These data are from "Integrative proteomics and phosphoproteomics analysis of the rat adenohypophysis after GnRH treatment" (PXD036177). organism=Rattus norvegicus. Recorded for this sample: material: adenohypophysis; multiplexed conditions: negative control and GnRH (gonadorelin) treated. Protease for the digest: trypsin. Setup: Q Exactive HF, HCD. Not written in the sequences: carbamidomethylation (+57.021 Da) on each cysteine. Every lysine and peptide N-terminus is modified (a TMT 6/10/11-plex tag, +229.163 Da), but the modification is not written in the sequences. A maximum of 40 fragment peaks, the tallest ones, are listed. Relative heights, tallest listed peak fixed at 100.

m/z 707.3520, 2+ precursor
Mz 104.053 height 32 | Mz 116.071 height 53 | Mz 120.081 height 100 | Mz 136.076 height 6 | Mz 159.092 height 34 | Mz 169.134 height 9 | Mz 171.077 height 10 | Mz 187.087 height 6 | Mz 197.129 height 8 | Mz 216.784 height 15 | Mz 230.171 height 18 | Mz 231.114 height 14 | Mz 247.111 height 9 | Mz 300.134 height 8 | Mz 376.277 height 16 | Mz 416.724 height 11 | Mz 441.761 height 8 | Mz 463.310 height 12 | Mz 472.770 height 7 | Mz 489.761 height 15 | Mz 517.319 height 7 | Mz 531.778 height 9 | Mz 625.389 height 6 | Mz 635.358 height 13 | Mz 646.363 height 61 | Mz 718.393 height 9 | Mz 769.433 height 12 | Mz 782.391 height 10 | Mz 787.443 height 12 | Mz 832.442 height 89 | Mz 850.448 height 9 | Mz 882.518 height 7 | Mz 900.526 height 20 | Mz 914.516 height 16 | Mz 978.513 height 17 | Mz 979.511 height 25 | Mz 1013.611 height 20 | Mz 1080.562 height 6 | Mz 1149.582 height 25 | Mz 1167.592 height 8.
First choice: SISEWFTSMP (confidence 99%)
Mods: only the fixed ones | Elemental formula: C62[13C]4H97N12[15N]O19S | Calculated mass: 1412.6849 Da | Share of listed intensity explained: 61% | Backbone bonds with an ion: 7 of 9 | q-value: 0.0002 | From protein: Glutamyl aminopeptidase (Enpep, P50123) | Protein positions: 936-945 | Organism: Rattus norvegicus | Order not shown by the fragments: S1-S3
Fragment matches:
Mz 104.053 height 32 assignment imm. M | Mz 116.071 height 53 assignment y(1) | Mz 120.081 height 100 assignment imm. F | Mz 136.076 height 6 assignment ? | Mz 159.092 height 34 assignment imm. W | Mz 169.134 height 9 assignment ? | Mz 171.077 height 10 assignment ? | Mz 187.087 height 6 assignment ? | Mz 197.129 height 8 assignment ? | Mz 216.784 height 15 assignment ? | Mz 230.171 height 18 assignment whole tag | Mz 231.114 height 14 assignment ? | Mz 247.111 height 9 assignment y(2) | Mz 300.134 height 8 assignment ? | Mz 376.277 height 16 assignment ? | Mz 416.724 height 11 assignment ? | Mz 441.761 height 8 assignment ? | Mz 463.310 height 12 assignment ? | Mz 472.770 height 7 assignment ? | Mz 489.761 height 15 assignment ? | Mz 517.319 height 7 assignment b(3) | Mz 531.778 height 9 assignment ? | Mz 625.389 height 6 assignment ? | Mz 635.358 height 13 assignment ? | Mz 646.363 height 61 assignment b(4) | Mz 718.393 height 9 assignment ? | Mz 769.433 height 12 assignment ? | Mz 782.391 height 10 assignment ? | Mz 787.443 height 12 assignment ? | Mz 832.442 height 89 assignment b(5) | Mz 850.448 height 9 assignment ? | Mz 882.518 height 7 assignment ? | Mz 900.526 height 20 assignment ? | Mz 914.516 height 16 assignment ? | Mz 978.513 height 17 assignment ? | Mz 979.511 height 25 assignment b(6) | Mz 1013.611 height 20 assignment ? | Mz 1080.562 height 6 assignment b(7) | Mz 1149.582 height 25 assignment b(8)-H2O | Mz 1167.592 height 8 assignment b(8).